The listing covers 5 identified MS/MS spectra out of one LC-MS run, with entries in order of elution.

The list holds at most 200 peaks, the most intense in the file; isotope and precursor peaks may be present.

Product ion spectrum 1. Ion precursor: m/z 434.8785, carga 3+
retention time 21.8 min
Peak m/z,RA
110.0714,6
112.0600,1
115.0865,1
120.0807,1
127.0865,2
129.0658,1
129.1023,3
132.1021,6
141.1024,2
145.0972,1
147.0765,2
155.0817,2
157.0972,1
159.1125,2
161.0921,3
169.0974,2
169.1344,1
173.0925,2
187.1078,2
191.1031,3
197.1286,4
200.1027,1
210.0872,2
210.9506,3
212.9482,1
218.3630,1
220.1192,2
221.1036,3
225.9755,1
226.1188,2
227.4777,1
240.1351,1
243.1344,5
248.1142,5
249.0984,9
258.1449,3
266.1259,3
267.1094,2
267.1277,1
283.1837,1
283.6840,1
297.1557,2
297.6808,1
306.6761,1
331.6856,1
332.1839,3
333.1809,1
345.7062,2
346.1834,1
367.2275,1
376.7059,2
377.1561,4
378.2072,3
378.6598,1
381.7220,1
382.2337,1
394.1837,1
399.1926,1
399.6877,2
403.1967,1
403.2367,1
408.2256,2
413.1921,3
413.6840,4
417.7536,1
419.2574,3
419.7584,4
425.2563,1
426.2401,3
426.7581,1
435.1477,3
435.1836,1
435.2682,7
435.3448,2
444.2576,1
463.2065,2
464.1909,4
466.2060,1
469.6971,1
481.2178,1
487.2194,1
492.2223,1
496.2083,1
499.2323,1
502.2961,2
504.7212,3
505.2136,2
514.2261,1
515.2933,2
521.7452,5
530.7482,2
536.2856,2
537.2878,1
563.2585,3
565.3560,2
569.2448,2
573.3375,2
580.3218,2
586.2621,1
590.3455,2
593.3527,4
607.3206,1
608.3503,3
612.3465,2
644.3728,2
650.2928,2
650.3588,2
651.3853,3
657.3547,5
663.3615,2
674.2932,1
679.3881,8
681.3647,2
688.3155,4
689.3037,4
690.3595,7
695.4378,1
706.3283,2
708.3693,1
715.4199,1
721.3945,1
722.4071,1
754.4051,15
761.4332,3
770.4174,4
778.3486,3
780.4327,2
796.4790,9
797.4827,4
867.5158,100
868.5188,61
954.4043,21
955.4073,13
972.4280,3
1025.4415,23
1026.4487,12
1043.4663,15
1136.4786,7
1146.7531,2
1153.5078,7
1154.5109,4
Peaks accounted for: 110.0714 Imm-H | 132.1021 y_1 | 243.1344 y_2-NH3 | 248.1142 b_2-H2O | 249.0984 b_2-NH3 | 266.1259 b_2 | 267.1277 b_2 iso1 | 377.1561 b_3-NH3 | 394.1837 b_3 | 403.1967 y_7-NH3^2 | 413.1921 b_7-H2O^2 | 413.6840 b_7-NH3^2 | 463.2065 b_4-H2O | 464.1909 b_4-NH3 | 466.2060 internal QHEA | 481.2178 b_4 | 492.2223 internal PQHE | 563.2585 internal PQHEA | 586.2621 b_10^2 | 688.3155 b_6-H2O | 689.3037 b_6-NH3 | 706.3283 b_6 | 972.4280 b_8 | 1043.4663 b_9 | 1153.5078 b_10-H2O | 1154.5109 b_10-H2O iso1
Assignment: QHQSPQHEAQL (0.99)
Source protein: Suppressor of tumorigenicity 7 protein-like (ST7L, Q8TDW4)
Species: Homo sapiens
Order not fixed by the main ion series: Q1-H2, P5-Q6, H7-E8

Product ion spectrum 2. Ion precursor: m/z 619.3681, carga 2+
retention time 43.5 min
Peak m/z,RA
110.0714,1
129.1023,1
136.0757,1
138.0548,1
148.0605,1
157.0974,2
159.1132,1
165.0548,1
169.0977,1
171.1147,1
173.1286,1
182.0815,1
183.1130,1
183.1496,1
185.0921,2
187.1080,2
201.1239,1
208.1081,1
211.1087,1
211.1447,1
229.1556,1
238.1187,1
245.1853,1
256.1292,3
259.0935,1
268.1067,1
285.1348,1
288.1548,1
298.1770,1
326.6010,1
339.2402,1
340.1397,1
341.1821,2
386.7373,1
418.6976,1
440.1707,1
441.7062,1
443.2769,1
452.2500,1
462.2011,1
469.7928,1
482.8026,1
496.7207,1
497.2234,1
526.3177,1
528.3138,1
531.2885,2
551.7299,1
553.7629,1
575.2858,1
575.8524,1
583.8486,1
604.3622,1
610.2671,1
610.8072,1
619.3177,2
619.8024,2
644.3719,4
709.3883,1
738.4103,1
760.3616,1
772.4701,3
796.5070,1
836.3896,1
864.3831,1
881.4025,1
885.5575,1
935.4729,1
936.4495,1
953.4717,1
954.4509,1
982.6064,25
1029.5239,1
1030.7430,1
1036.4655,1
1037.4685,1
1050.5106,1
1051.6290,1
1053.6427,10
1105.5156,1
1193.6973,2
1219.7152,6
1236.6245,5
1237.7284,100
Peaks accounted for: 157.0974 a_2 | 169.0977 y_2-H2O | 185.0921 b_2 | 187.1080 y_2 | 238.1187 b_3-H2O | 256.1292 b_3 | 288.1548 y_3 | 339.2402 internal PLK | 386.7373 y_7^2 | 443.2769 y_8^2 | 482.8026 y_9-H2O^2 | 526.3177 b_10^2 | 531.2885 y_5 | 575.8524 y_11^2 | 644.3719 y_6 | 772.4701 y_7 | 885.5575 y_8 | 982.6064 y_9 | 1051.6290 b_10 | 1053.6427 y_10 | 1237.7284 prec
Assignment: SPAPLKLSRTPA (0.99)
Source protein: Spondin-1 (SPON1, Q9HCB6)
Species: Homo sapiens
Order not fixed by the main ion series: S8-R9, P11-A12

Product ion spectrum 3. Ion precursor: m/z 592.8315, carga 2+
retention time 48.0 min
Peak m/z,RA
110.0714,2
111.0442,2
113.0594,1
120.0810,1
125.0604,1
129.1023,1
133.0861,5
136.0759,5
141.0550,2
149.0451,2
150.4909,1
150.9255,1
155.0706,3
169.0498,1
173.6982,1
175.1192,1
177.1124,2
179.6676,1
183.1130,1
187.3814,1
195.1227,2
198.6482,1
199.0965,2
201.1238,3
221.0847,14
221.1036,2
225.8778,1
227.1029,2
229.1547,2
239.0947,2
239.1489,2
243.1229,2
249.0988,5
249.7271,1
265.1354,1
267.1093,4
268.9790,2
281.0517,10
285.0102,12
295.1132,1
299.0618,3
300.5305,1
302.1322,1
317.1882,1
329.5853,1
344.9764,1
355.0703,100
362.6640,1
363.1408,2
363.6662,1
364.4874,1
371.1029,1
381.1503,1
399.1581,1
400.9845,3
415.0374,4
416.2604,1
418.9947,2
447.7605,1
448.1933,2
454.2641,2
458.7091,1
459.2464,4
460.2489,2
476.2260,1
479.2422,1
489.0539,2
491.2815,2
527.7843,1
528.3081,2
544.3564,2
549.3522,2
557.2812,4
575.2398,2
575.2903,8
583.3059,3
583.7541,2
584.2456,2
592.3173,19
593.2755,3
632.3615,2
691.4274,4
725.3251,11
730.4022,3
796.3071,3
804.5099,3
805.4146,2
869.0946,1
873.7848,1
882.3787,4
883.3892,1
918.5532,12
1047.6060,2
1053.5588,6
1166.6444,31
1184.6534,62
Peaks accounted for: 110.0714 Imm-H | 120.0810 Imm-F | 249.0988 b_2-H2O | 267.1093 b_2 | 363.1408 b_3-H2O | 381.1503 b_3 | 416.2604 y_3 | 476.2260 b_4-H2O | 528.3081 y_8^2 | 544.3564 y_4 | 691.4274 y_5 | 804.5099 y_6 | 918.5532 y_7 | 1053.5588 b_8 | 1184.6534 prec
Assignment: EHNLFKQRL (0.90)
Source protein: Endoplasmic reticulum-Golgi intermediate compartment protein 3 (ERGIC3, Q9Y282)
Species: Homo sapiens
Order not fixed by the main ion series: Q7-R8

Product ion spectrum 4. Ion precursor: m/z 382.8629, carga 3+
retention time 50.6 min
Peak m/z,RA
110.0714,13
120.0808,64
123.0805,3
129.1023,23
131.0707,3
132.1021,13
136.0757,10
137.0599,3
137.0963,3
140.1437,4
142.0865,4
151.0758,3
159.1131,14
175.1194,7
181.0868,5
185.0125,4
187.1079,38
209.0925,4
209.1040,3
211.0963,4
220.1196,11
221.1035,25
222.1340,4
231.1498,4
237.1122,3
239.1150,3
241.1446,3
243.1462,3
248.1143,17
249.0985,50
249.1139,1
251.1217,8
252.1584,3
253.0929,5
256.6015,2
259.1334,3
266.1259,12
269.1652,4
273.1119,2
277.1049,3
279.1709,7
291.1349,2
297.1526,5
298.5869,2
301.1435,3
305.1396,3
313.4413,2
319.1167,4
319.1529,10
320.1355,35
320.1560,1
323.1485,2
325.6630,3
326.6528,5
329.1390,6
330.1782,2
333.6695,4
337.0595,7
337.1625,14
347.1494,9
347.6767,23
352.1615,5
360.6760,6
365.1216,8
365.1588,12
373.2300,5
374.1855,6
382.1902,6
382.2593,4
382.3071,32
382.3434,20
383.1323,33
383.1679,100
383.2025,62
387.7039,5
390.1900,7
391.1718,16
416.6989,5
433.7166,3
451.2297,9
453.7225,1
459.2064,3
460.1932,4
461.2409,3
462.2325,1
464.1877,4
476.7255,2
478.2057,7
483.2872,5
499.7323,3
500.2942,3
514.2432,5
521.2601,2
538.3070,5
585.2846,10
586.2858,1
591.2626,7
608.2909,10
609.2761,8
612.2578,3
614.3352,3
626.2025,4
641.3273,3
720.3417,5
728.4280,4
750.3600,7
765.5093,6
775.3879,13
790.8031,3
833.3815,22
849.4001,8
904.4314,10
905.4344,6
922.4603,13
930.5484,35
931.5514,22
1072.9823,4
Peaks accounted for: 110.0714 Imm-H | 120.0808 Imm-F | 132.1021 y_1 | 239.1150 b_5-H2O^2 | 248.1143 b_2-H2O | 249.0985 b_2-NH3 | 266.1259 b_2 | 279.1709 y_2 | 305.1396 b_6^2 | 319.1529 b_3-H2O | 320.1355 b_3-NH3 | 320.1560 b_3-H2O iso1 | 330.1782 internal SNK | 337.1625 b_3 | 360.6760 b_7-NH3^2 | 374.1855 internal NKM | 390.1900 b_4-H2O | 391.1718 b_4-NH3 | 478.2057 b_5-NH3 | 499.7323 b_9-NH3^2 | 538.3070 y_4 | 591.2626 b_6-H2O | 609.2761 b_6 | 720.3417 b_7-NH3
Assignment: QHAASNKMFL (0.99)
Source protein: Ras GTPase-activating-like protein IQGAP1 (IQGAP1, P46940)
Species: Homo sapiens
Order not fixed by the main ion series: Q1-H2, A4-N6, K7-M8

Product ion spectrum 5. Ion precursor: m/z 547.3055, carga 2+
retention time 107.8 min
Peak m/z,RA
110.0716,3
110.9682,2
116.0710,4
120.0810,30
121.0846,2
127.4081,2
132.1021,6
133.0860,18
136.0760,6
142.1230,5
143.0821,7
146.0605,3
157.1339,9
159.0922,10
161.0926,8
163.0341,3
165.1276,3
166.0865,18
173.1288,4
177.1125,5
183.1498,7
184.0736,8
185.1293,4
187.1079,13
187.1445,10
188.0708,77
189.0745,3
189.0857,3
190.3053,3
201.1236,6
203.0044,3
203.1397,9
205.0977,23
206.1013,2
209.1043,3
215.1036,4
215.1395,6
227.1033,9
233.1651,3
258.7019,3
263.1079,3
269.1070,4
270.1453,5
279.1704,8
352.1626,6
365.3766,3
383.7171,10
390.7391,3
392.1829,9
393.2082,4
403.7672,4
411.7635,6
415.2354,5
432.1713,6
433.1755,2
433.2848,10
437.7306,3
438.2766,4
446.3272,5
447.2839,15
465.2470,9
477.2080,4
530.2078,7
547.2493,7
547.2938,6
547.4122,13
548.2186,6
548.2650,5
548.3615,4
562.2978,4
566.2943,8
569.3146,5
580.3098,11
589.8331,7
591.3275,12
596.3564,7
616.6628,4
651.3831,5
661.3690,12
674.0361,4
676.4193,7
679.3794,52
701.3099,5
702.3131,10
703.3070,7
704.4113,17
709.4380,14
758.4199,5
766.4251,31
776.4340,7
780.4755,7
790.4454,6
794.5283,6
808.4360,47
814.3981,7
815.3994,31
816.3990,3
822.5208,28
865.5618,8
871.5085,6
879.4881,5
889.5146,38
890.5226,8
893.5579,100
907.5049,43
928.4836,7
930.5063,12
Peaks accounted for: 110.0716 Imm-H | 159.0922 Imm-W | 187.1445 a_2 | 205.0977 y_1 | 206.1013 y_1 iso1 | 215.1395 b_2 | 415.2354 y_3 | 562.2978 b_5-H2O | 580.3098 b_5 | 651.3831 a_6 | 661.3690 b_6-H2O | 679.3794 b_6 | 758.4199 b_7-H2O | 776.4340 b_7 | 871.5085 b_8-H2O | 889.5146 b_8 | 890.5226 b_8 iso1
Assignment: LTIDHVPIW (0.95)
Source protein: F-box DNA helicase 1 (FBH1, Q8NFZ0)
Species: Homo sapiens
Order not fixed by the main ion series: L1-T2, I3-H5
Apparently also in the isolation window: STVFRIPEF/2 at m/z 548.30, with 166.0865 y_1 | 189.0857 b_2 | 392.1829 y_3 | 591.3275 b_5 | 704.4113 b_6 | 808.4360 y_6 | 907.5049 y_7 | 930.5063 b_8

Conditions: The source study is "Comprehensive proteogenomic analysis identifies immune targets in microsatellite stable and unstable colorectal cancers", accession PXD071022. Organism of origin: Homo sapiens. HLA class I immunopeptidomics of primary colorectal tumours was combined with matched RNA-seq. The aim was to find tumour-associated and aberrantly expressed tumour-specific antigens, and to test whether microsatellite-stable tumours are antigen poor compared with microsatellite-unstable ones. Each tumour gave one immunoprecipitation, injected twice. Experimental condition: material: primary tumor tissue (colon); clinical group: colorectal adenocarcinoma; extract: HLA class I peptides (W6/32 immunoprecipitation). Keep in mind that nobody digested this sample with a protease before measuring it. Measured on Orbitrap Ascend.